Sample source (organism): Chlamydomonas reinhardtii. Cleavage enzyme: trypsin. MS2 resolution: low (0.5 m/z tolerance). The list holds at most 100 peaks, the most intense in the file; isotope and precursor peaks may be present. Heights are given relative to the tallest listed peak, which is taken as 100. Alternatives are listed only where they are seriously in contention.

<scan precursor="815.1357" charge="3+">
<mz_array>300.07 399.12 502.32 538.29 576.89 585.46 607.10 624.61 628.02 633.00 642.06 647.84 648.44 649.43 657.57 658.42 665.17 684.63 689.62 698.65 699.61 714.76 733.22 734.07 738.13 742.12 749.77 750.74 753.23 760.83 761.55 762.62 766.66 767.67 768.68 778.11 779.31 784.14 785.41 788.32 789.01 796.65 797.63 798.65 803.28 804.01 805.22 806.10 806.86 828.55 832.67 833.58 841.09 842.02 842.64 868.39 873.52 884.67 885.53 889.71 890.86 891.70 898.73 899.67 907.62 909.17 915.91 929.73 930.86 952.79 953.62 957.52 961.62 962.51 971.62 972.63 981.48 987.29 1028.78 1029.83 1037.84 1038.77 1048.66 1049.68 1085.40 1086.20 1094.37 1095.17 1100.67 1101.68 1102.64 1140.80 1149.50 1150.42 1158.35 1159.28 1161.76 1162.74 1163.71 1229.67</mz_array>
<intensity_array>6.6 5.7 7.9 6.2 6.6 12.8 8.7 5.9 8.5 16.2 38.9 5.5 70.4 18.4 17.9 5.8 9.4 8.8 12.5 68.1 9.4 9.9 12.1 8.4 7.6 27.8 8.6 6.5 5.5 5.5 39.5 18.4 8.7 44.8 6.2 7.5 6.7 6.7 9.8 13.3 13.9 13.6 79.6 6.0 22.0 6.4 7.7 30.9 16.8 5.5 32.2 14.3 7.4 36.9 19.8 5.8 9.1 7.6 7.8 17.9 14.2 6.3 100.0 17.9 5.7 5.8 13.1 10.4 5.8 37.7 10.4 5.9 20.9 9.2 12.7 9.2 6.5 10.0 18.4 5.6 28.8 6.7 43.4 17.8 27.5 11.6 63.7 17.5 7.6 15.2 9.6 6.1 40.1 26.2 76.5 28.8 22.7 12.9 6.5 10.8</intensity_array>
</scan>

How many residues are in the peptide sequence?
It contains 21 residues.

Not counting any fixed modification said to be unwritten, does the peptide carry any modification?
No, none to report.

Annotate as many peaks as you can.
b5 or b10++ = 585.46; b11-H2O++ = 633.00; b11++ = 642.06; y5 = 648.44; y5 M+1 = 649.43; b12-H2O++ = 689.62; b12++ = 698.65; y13++ = 738.13; b13++ = 742.12; y6 = 761.55; y6 M+1 = 762.62; b14-H2O++ = 797.63; y7 = 832.67; y7 M+1 = 833.58; b15++ = 842.02; y15++ = 873.52; b16-H2O++ = 889.71; b16++ = 898.73; y8 = 961.62; y8 M+1 = 962.51; y17++ = 987.29; b18++ or y18-H2O++ = 1028.78; y18++ = 1037.84; y9 = 1048.66; y9 M+1 = 1049.68; b19++ or y19-H2O++ = 1085.40; y19++ = 1094.37; b20++ = 1149.50; y20++ = 1158.35; y10 = 1161.76; y10 M+1 = 1162.74

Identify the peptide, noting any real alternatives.
KQLTNLDRVTILSEALPYLQK
Estimated confidence: 0.99

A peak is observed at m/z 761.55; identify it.
The identity of the m/z 761.55 peak is y6: the last 6 residues (LPYLQK), charge 1+.

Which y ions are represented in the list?
y5, y6, y7, y8, y9, y10, y13, y15, y17, y18, y19 and y20.

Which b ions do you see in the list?
b11, b12, b13, b15, b16 and b20.

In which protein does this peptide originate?
acetylglutamate kinase (CHLRE_01g015000v5, A8HPI1), residues 56 to 76.